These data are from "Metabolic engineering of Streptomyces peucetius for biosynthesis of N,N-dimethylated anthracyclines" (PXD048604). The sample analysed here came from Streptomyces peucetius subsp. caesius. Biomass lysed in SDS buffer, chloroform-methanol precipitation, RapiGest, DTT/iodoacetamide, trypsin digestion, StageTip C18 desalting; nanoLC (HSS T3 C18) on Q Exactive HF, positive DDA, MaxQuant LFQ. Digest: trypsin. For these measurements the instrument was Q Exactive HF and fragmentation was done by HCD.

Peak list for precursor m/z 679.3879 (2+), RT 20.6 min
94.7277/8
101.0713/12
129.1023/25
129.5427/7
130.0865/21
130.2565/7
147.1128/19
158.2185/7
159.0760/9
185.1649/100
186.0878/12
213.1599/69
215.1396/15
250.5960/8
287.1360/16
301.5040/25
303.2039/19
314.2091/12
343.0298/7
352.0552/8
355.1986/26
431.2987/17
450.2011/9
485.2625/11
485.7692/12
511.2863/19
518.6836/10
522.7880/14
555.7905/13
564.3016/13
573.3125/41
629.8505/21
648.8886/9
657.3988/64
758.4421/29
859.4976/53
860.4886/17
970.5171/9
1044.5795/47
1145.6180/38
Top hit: VLTGQTTPEKGVK
Est. probability: 99%
Not ruled out: none
Precursor error: -0.0 ppm
Share of listed intensity explained: 83%
Bond coverage: 9 of 12
Precursor neutral mass: 1356.761 Da
Stretches of unproven order: G4-Q5, P8-E9, G11-V12
Peaks accounted for:
imm Q: 101.07
y1-H2O: 129.10
y1-NH3: 130.09
y1: 147.11
internal TG: 159.08
a2: 185.16
internal GQ: 186.09
b2: 213.16
internal LT: 215.14
internal TGQ: 287.14
y3: 303.20
b3: 314.21
internal PEK: 355.20
y4: 431.30
y9-NH3++: 485.77
internal PEKGV: 511.29
y10++: 522.79
y11-H2O++: 564.30
y11++: 573.31
y12++: 629.85
y6: 657.40
y7: 758.44
y8: 859.50
y9-NH3: 970.52
y10: 1044.58
y11: 1145.62